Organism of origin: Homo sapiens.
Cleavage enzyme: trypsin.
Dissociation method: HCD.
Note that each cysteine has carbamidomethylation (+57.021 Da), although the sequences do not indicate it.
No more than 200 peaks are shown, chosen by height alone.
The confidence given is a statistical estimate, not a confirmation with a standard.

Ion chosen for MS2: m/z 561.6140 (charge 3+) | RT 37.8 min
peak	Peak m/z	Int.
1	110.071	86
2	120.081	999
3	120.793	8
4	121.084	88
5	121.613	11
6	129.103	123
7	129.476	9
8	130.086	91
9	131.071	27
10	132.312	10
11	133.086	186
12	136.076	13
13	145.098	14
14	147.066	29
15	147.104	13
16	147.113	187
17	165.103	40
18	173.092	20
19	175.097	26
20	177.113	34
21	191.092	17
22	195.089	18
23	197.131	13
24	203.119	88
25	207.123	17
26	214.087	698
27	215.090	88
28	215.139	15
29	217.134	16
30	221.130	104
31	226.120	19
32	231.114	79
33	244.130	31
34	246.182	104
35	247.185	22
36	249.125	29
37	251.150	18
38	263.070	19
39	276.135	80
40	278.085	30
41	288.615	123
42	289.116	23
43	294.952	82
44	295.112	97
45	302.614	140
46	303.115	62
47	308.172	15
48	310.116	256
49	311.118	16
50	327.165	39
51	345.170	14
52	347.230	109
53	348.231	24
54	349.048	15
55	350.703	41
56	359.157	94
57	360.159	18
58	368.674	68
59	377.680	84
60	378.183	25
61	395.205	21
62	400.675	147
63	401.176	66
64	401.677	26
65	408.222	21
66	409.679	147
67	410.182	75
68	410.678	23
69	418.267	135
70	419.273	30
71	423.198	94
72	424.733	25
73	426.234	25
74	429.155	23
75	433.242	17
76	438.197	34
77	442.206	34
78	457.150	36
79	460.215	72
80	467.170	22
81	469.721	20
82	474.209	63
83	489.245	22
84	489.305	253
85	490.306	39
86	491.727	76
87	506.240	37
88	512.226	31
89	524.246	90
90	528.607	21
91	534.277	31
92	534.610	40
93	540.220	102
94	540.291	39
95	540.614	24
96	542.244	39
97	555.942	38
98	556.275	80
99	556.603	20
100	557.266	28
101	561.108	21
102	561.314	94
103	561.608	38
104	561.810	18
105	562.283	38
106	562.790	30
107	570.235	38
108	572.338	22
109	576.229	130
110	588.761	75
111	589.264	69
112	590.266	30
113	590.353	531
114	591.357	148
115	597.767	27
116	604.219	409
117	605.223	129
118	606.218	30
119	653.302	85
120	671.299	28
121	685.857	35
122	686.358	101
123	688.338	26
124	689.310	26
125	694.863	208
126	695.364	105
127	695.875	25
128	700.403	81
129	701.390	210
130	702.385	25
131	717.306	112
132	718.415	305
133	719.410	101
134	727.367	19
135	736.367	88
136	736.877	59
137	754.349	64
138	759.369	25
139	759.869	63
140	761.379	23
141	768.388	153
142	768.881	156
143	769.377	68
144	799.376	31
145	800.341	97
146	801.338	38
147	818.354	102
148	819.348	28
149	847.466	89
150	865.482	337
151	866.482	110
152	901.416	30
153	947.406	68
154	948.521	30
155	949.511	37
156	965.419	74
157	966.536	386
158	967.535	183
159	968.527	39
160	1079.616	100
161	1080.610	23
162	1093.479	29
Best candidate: FM[+15.9949]DGHITFQTAATVK [99%]
PTMs: oxidation on M2; Calculated mass: 1681.8134 Da; Precursor mass error: +4.0 ppm; Intensity explained: 70%; Protein: Lysosome-associated membrane glycoprotein 3 (LAMP3, Q9UQV4); Residues the ladder does not order: D3-H5
Assigned peaks:
  110.071 Imm-H
  120.081 Imm-F
  121.084 Imm-F M+1
  129.103 y1-H2O
  130.086 y1-NH3
  145.098 internal-TA-CO
  147.113 y1
  173.092 internal-TA
  195.089 internal-GH
  197.131 internal-IT-H2O
  215.139 internal-IT
  221.130 internal-TF-CO
  226.120 internal-TAA-H2O
  231.114 b2-CH4SO
  244.130 internal-TAA
  246.182 y2
  247.185 y2 M+1
  249.125 internal-TF
  251.150 internal-HI
  263.070 internal-M[+15.9949]D
  276.135 internal-FQ
  295.112 b2
  302.614 b5++
  303.115 b5++ M+1
  308.172 internal-GHI
  310.116 internal-DGH
  311.118 internal-DGH M+1
  347.230 y3
  348.231 y3 M+1
  350.703 y7-H2O++
  359.157 b6++
  400.675 b7-H2O++
  401.176 b7-H2O++ M+1
  401.677 b7-H2O++ M+2
  409.679 b7++
  410.182 b7++ M+1
  418.267 y4
  419.273 y4 M+1
  423.198 internal-DGHI
  424.733 y8-NH3++
  433.242 y8++
  457.150 internal-M[+15.9949]DGH
  474.209 b8-H2O++
  489.305 y5
  490.306 y5 M+1
  540.220 b5-CH4SO
  555.942 precursor-NH3+++
  572.338 y6-H2O
  576.229 a5
  588.761 b10-H2O++
  589.264 b10-H2O++ M+1
  590.353 y6
  591.357 y6 M+1
  597.767 b10++
  604.219 b5
  605.223 b5 M+1
  653.302 b6-CH4SO
  685.857 y13-H2O++
  686.358 y13-NH3++
  689.310 a6
  694.863 y13++
  695.364 y13++ M+1
  700.403 y7-H2O
  701.390 y7-NH3
  717.306 b6
  718.415 y7
  759.369 y14-H2O++
  768.388 y14++
  800.341 b7-H2O
  801.338 b7-H2O M+1
  818.354 b7
  847.466 y8-H2O
  865.482 y8
  866.482 y8 M+1
  947.406 b8-H2O
  948.521 y9-H2O
  949.511 y9-NH3
  965.419 b8
  966.536 y9
  967.535 y9 M+1
  1079.616 y10
  1080.610 y10 M+1
  1093.479 b9